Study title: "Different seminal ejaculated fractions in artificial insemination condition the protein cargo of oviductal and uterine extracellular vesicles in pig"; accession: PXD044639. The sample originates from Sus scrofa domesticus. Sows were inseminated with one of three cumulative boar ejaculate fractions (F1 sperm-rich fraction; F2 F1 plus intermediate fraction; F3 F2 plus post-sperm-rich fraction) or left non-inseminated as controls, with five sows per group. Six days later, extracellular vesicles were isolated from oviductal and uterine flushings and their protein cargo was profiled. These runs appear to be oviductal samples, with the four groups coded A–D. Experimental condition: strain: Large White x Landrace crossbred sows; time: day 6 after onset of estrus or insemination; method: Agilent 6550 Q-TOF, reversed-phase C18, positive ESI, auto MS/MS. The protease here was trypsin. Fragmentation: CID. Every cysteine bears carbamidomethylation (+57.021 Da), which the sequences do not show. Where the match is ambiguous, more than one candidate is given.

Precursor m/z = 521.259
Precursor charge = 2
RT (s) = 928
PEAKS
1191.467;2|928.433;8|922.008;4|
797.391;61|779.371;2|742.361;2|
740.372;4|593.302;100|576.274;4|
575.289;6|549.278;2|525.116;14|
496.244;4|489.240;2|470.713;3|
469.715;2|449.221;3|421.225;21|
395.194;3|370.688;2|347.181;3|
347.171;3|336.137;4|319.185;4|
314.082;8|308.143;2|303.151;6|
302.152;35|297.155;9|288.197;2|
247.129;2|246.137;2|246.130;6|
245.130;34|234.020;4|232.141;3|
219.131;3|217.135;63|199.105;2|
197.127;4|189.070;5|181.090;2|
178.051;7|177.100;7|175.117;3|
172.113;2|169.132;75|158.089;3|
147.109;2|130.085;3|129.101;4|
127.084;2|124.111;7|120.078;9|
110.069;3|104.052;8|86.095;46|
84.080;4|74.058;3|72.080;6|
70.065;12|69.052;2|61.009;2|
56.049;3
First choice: LMGFPTYGR, confident, 99%
Modifications: none
Calculated mass: 1040.5113 Da
Bond coverage: 7 of 8
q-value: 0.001
Measured neutral mass: 1040.503 Da
Peptide ends: one end was not made by the enzyme
Peak assignments:
y1	175.117
y2	232.141
y4	496.244
y5	593.302
y5++	297.155
y6	740.372
y6++	370.688
y7	797.391
y8	928.433
b2	245.130
b3	302.152
b4	449.221
y5-H2O	575.289
y5-NH3	576.274
a2	217.135
a4	421.225
internal MG	189.070
internal PT	199.105
internal MGF	336.137
immonium P	70.065
immonium L/I	86.095
immonium M	104.052
immonium F	120.078
b2 M+1	246.137